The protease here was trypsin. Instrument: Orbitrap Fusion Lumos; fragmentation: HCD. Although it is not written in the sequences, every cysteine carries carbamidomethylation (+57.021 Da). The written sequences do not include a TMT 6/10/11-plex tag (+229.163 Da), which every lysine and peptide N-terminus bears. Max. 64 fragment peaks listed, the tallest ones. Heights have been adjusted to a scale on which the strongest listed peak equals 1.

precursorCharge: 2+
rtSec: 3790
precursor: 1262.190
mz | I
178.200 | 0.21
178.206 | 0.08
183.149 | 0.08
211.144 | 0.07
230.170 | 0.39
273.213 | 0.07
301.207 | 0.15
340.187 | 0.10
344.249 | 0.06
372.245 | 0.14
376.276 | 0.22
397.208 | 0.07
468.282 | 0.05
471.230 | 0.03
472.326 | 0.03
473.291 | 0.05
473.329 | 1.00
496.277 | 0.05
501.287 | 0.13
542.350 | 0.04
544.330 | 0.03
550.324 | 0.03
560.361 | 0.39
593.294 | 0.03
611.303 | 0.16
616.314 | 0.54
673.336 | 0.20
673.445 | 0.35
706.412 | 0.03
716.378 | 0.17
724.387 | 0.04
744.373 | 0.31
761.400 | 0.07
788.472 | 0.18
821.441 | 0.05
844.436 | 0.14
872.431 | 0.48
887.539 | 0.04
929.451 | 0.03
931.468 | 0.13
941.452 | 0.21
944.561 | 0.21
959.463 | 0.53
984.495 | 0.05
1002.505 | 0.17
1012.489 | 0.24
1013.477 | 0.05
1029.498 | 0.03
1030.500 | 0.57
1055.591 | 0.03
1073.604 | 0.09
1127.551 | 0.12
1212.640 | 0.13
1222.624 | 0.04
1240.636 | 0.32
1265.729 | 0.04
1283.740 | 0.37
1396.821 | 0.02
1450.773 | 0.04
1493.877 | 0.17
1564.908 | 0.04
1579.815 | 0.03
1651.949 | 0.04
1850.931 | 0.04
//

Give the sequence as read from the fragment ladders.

The precursor's neutral mass is 2522.365 Da, given m/z 1262.190 and charge 2+.

y series read C-terminus first; origin at water plus a proton (19.018):
y1 376.276: +357.258 = K(+229.16)
y2 473.329: +97.053 = P
y3 560.361: +87.032 = S
y4 673.445: +113.084 = L/I
y5 788.472: +115.027 = D
y6 887.539: +99.067 = V
y7 944.561: +57.022 = G
y8 1073.604: +129.043 = E
y10 1283.740: +210.136 = a gap that may be L/I + P (this step gives no order)
y11 1396.821: +113.081 = L/I
y12 1493.877: +97.056 = P
y13 1564.908: +71.031 = A
y14 1651.949: +87.041 = S
Whole peptide (MH+) minus the last y ion: 871.42 = residues left unassigned

Here is the b series, read from the N-terminus and starting from a proton (1.007):
b1 301.207: +300.200 = A with the terminal +229.16
b2 372.245: +71.038 = A
b3 501.287: +129.042 = E
b4 616.314: +115.027 = tentatively D
b5 673.336: +57.022 = G
b6 744.373: +71.037 = A
b7 872.431: +128.058 = Q
b8 959.463: +87.032 = S
b9 1030.500: +71.037 = A
b10 1127.551: +97.051 = P
b11 1240.636: +113.085 = L/I
b13 1450.773: +210.137 = a gap that may be L/I + P (this step gives no order)
b14 1579.815: +129.042 = E
b 1850.931: +271.116 = a gap that may be D + R (this step gives no order)

Partial sequence: AAE[115.027]GAQSAPL[210.137]EGVDLSPK. L = Leu or Ile.

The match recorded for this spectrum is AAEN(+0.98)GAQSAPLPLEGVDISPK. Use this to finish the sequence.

N(+0.98) accounts for the 115.027 gap (calc. 115.027).
PL accounts for the 210.137 gap (calc. 210.137).
The whole peptide comes to 2522.363 Da, against 2522.365 measured.

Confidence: 0.99
Peak annotations:
183.149	PL-CO internal
211.144	PL internal
230.170	intact tag
273.213	a1
301.207	b1
340.187	PLE internal
344.249	a2
372.245	b2
376.276	y1
397.208	PLEG internal
473.291	a3
473.329	y2
496.277	PLEGV internal
501.287	b3
542.350	y3-H2O
550.324	PLPLE internal
560.361	y3
611.303	PLEGVD internal
616.314	b4
673.336	b5
673.445	y4
716.378	a6
744.373	b6
788.472	y5
844.436	a7
872.431	b7
887.539	y6
931.468	a8
941.452	b8-H2O
944.561	y7
959.463	b8
1002.505	a9
1012.489	b9-H2O
1013.477	b9-NH3
1030.500	b9
1055.591	y8-H2O
1073.604	y8
1127.551	b10
1212.640	a11
1222.624	b11-H2O
1240.636	b11
1265.729	y10-H2O
1283.740	y10
1396.821	y11
1450.773	b13
1493.877	y12
1564.908	y13
1579.815	b14
1651.949	y14
1850.931	b17